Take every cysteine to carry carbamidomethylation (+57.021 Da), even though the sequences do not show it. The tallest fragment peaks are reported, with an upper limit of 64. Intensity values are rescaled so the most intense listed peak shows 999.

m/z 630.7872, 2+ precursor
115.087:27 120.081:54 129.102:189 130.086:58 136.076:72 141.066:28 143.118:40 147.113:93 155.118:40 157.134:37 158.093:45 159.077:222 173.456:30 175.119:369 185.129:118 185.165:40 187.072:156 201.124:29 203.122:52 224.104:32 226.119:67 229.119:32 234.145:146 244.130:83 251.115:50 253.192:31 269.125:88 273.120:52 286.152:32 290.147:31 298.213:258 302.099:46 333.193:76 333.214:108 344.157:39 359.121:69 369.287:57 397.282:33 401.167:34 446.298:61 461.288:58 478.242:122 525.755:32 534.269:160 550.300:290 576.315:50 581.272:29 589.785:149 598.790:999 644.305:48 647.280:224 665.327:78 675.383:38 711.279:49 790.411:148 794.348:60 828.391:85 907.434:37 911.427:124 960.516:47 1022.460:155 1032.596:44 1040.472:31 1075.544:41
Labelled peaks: 175.119 -> y1, 290.147 -> y2, 550.300 -> y4, 665.327 -> y5, 828.391 -> y6, 286.152 -> b2, 711.279 -> b5, 158.093 -> y1-NH3, 273.120 -> y2-NH3, 911.427 -> y7-CH4SO, 269.125 -> b2-NH3, 647.280 -> b5-CH4SO, 794.348 -> b6-CH4SO, 907.434 -> b7-CH4SO, 1022.460 -> b8-CH4SO, 598.790 -> prec-CH4SO²⁺, 120.081 -> Imm-F, 136.076 -> Imm-Y
Plausible peptides:
- ERM[+15.9949]YDFLDR (99%)
Modifications: oxidation on M3
Chemical formula: C54H81N15O18S
Intensity explained: 46%
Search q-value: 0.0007
Source protein: Large ribosomal subunit protein uL5 (rplE, Q8RIG8)
Position in protein: 98-106
Protein's organism: Fusobacterium nucleatum
Measured neutral mass: 1259.560 Da
Residues the ladder does not order: E1-R2, F6-L7

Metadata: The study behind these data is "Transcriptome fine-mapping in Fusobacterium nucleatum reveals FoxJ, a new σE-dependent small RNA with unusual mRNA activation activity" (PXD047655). The sample derives from Fusobacterium nucleatum subsp. nucleatum ATCC 23726. Sample details: strain: ATCC 23726; material: cells; genome: NZ_CP028109.1. Digest: trypsin. Note that the data were acquired on Orbitrap Fusion with HCD fragmentation.